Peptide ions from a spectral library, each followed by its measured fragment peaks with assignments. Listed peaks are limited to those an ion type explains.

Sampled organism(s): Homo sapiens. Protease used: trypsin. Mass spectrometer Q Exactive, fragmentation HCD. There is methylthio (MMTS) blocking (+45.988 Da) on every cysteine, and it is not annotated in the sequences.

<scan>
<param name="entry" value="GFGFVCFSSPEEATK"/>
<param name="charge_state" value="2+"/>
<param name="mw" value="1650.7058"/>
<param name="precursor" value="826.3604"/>
<mz_values>120.081 129.102 177.102 205.097 262.118 304.166 319.197 356.144 381.191 409.187 674.338 761.370 848.395 995.461 1144.456 1243.534</mz_values>
<intensity_values>64 11 45 35 54 8 10 11 51 8 48 30 40 44 100 52</intensity_values>
<label>"immonium F" "y1-H2O" "a2" "b2" "b3" "int(GFV)" "y3" "int(PEE)" "y7++" "b4" "y6" "y7" "y8" "y9" "y10" "y11"</label>
</scan>
Estimated confidence: 99%